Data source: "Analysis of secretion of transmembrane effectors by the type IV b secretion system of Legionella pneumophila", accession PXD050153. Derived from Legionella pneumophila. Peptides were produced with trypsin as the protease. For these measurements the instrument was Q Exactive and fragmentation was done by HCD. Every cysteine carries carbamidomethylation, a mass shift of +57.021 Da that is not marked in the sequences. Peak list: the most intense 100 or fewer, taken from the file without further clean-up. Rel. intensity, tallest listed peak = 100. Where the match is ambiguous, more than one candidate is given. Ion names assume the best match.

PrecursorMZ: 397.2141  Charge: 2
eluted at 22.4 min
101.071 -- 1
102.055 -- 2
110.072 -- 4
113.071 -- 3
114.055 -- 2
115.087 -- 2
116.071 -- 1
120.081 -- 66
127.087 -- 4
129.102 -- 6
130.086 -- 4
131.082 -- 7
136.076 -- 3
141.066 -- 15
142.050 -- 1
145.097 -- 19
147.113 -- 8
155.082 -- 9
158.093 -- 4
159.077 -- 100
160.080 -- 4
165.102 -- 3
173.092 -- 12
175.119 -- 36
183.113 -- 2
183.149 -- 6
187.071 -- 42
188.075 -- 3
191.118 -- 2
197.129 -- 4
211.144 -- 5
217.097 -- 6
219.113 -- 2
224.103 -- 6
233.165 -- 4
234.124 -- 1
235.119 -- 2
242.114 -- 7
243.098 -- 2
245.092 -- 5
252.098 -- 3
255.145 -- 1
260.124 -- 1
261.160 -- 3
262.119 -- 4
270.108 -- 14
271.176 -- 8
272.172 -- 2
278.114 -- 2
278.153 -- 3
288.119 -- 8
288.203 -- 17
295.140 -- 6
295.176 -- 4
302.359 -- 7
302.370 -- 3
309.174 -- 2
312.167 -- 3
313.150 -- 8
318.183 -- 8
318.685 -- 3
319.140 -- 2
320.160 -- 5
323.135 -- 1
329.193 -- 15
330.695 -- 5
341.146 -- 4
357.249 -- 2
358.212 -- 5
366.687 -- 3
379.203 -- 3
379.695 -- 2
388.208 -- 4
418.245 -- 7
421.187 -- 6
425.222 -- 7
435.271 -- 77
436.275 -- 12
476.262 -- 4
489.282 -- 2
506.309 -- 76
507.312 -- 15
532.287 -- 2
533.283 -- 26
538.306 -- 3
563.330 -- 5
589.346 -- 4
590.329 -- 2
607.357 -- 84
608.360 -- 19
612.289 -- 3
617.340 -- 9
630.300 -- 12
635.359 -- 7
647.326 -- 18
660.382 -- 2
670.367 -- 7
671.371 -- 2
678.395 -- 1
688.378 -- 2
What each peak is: 175.119 [y1 +R], 288.203 [y2 +I], 435.271 [y3 +F], 506.309 [y4 +A], 607.357 [y5 +T], 678.395 [y6 +A], 187.071 [b2 +DA], 288.119 [b3 +T], 158.093 [y1-NH3], 271.176 [y2-NH3], 418.245 [y3-NH3], 489.282 [y4-NH3], 589.346 [y5-H2O], 590.329 [y5-NH3], 295.176 [y5-H2O(2+)], 660.382 [y6-H2O], 330.695 [y6-H2O(2+)], 270.108 [b3-H2O], 341.146 [b4-H2O], 159.077 [a2], 260.124 [a3], 388.208 [prec-H2O(2+)], 145.097 [internal AT-CO], 155.082 [internal AT-H2O], 173.092 [internal AT], 191.118 [internal AF-CO], 219.113 [internal AF], 233.165 [internal FI-CO], 261.160 [internal FI], 320.160 [internal TAF], 120.081 [Imm-F], 160.080 [a2+i], 188.075 [b2+i], 436.275 [y3+i], 507.312 [y4+i], 608.360 [y5+i]
Interpretation: DATAFIR
Reliability: confident
Modified residues: none
Elemental formula: C35H56N10O11
Share of listed intensity explained: 68%
Bond coverage: 6 of 6
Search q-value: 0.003
Specificity: one end was not made by the enzyme